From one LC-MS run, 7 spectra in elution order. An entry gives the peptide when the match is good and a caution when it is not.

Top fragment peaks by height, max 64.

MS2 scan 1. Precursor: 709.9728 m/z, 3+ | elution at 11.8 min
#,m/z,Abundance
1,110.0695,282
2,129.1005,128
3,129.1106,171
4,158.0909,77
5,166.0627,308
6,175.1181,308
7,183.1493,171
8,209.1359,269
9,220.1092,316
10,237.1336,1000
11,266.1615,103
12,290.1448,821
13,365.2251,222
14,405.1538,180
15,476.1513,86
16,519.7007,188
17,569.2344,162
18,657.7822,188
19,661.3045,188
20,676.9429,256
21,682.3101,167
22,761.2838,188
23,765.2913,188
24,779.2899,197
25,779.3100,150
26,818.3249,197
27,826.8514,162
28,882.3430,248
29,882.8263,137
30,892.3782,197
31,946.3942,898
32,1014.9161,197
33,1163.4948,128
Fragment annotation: -
Proposed peptide: none found

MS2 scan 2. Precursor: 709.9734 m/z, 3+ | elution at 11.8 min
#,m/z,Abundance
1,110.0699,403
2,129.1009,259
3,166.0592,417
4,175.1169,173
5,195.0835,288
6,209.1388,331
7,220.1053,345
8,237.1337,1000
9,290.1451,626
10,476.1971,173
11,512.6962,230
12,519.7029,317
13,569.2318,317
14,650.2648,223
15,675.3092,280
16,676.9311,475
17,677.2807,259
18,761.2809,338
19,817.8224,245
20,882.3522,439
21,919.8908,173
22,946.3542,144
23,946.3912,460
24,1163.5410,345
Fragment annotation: -
Proposed peptide: none found

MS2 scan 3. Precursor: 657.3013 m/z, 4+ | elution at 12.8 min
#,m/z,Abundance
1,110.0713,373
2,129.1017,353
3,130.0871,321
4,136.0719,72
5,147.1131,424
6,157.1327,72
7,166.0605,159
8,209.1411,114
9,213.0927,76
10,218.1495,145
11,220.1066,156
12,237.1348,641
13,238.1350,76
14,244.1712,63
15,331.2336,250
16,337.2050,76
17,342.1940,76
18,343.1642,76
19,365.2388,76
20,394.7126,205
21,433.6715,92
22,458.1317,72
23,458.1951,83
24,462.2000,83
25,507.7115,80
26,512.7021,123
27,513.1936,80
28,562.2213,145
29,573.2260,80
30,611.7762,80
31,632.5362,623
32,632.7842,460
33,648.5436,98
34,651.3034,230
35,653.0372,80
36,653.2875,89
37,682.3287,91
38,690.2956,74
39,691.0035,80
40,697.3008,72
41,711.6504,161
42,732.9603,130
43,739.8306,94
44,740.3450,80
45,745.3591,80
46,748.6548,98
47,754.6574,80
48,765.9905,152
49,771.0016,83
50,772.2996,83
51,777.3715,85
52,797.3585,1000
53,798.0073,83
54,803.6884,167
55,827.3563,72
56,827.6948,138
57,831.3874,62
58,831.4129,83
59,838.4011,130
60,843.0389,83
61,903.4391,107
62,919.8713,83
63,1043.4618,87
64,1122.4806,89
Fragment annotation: -
Proposed peptide: no reliable match

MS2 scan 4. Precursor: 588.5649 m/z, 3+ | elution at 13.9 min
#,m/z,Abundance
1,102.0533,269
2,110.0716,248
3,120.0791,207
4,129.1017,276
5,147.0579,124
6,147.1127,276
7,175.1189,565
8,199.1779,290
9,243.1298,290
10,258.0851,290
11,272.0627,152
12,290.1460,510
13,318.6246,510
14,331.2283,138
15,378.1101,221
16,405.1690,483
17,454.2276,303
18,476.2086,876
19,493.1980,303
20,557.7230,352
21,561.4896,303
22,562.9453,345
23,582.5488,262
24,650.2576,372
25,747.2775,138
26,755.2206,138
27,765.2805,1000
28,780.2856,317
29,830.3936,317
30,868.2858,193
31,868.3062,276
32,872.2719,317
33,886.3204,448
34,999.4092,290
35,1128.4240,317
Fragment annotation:
102.0533 a1
110.0716 imm H
175.1189 y1
290.1460 y2
318.6246 y5^2
378.1101 b6-18^2
405.1690 y3
476.2086 y4
747.2775 y6-18
755.2206 b6-18
765.2805 y6
868.3062 b7-18
886.3204 b7
999.4092 b8
Proposed peptide: EC(cam)C(cam)HGD(me)LLEC(cam)ADDR
Assignment confidence: tentative
Runners-up: E(me)C(cam)C(cam)HGDLLEC(cam)ADDR [tentative]
Too few site-determining ions to place the modification firmly.

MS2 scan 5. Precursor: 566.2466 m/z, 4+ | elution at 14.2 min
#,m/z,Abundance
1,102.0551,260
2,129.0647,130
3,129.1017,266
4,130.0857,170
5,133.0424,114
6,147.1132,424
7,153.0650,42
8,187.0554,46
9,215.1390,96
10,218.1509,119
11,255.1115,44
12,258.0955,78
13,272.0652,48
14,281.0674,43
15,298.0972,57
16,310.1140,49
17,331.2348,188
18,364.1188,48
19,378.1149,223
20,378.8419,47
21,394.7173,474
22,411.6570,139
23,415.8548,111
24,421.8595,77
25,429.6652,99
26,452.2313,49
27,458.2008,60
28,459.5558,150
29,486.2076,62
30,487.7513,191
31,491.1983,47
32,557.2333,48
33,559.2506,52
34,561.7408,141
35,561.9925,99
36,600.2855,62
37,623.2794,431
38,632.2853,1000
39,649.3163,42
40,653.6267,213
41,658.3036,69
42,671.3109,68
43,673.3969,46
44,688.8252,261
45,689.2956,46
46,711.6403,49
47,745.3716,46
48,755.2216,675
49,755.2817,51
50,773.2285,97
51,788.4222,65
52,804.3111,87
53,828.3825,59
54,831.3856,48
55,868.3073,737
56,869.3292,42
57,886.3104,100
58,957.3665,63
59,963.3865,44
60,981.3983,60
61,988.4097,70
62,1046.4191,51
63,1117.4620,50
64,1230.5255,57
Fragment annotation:
102.0551 imm E
129.1017 y1-18
130.0857 y1-17
133.0424 imm C(cam)
147.1132 y1
218.1509 y2
298.0972 int C(cam)H
310.1140 int HGD
331.2348 y3
378.1149 b6-18^2
378.8419 y10^3
394.7173 y7^2
421.8595 y11^3
452.2313 y8^2
458.2008 int ADDR
459.5558 y12^3
487.7513 y9^2
491.1983 b8-18^2
559.2506 y10-17^2
561.7408 parent-18^4
561.9925 parent-17^4
600.2855 y16^3
623.2794 y11-18^2
632.2853 y11^2
653.6267 y17^3
673.3969 y6
688.8252 y12^2
745.3716 y13^2
755.2216 b6-18
773.2285 b6
788.4222 y7
831.3856 y15^2
868.3073 b7-18
886.3104 b7
957.3665 b16-18^2
981.3983 b8-18
Proposed peptide: E(me)C(cam)C(cam)HGDLLEC(cam)ADDRADLAK
Assignment confidence: tentative
Runners-up: EC(cam)C(cam)HGD(me)LLEC(cam)ADDRADLAK [doubtful]
Too few site-determining ions to place the modification firmly.

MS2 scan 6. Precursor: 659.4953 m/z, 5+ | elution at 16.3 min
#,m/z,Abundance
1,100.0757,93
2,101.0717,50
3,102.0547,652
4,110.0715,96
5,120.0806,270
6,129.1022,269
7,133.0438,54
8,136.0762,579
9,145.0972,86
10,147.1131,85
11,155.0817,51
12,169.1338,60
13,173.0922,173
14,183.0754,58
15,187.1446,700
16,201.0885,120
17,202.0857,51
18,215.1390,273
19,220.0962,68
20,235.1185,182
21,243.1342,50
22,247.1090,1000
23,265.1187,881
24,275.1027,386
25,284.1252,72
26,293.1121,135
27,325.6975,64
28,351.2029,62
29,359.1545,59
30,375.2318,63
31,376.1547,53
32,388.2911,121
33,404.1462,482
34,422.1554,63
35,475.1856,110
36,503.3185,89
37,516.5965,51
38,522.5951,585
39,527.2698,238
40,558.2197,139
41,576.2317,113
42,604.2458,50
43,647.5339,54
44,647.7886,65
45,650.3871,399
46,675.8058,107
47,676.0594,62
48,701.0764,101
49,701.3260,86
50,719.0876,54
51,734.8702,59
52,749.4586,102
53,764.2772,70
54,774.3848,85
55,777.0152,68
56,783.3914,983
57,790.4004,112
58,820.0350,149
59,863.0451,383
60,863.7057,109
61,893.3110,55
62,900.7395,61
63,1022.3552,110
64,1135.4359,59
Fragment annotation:
102.0547 a1
110.0715 imm H
120.0806 imm F
129.1022 y1-18
133.0438 imm C(cam)
136.0762 imm Y
145.0972 int AT-28
147.1131 y1
155.0817 int AT-18
173.0922 int AT
183.0754 int EA-18
187.1446 int TL-28
201.0885 int EA
215.1390 int TL
235.1185 int PH
243.1342 int LE
265.1187 a2
275.1027 b2-18
293.1121 b2
325.6975 y5^2
375.2318 y6^2
388.2911 y3
404.1462 b3-18
422.1554 b3
475.1856 b4-18
503.3185 y4
522.5951 y13^3
576.2317 b5-18
650.3871 y5
734.8702 y12^2
749.4586 y6
774.3848 y13-18^2
777.0152 y19^3
783.3914 y13^2
820.0350 y20^3
863.0451 y21^3
900.7395 y22^3
Proposed peptide: EYEATLEEC(cam)C(cam)AKD(me)DPHAC(cam)YSTVFDKLK
Assignment confidence: doubtful
Runners-up: EYEATLEEC(cam)C(cam)AKDD(me)PHAC(cam)YSTVFDKLK [doubtful]; EYEATLE(me)EC(cam)C(cam)AKDDPHAC(cam)YSTVFDKLK [doubtful]; EYEATLEE(me)C(cam)C(cam)AKDDPHAC(cam)YSTVFDKLK [doubtful]
Too few site-determining ions to place the modification firmly.

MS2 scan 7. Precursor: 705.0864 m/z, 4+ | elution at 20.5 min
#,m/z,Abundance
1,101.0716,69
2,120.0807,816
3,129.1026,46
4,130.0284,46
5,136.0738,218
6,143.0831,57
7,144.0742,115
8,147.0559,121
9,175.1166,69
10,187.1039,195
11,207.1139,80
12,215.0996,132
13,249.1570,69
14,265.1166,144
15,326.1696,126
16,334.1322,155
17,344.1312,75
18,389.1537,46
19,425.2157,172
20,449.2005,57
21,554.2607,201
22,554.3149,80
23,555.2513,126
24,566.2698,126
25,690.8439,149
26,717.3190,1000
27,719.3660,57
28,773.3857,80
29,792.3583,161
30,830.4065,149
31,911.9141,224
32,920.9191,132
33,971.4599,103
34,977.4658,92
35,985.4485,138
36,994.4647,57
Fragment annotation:
101.0716 imm Q
120.0807 imm F
136.0738 imm Y
175.1166 y1
215.0996 b2
389.1537 b3
425.2157 y3
554.2607 y4
566.2698 b14^3
717.3190 y5
792.3583 b13^2
830.4065 y6
911.9141 b16-18^2
920.9191 b16^2
977.4658 y7
985.4485 b17-18^2
994.4647 b17^2
Proposed peptide: DVC(pam)KNYQEAKDAFLGSFLYEYSR
Assignment confidence: doubtful

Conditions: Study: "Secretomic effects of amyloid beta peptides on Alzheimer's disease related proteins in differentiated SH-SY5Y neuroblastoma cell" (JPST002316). Taxon: Homo sapiens. Sample conditions: strain: SH-SY5Y; material: culture medium (secretome); treatment: none; medium: DMEM with 10% FBS; method: nanoLC ZenoTOF 7600 DDA. For digestion, trypsin was used. Peptide fragmentation: HCD.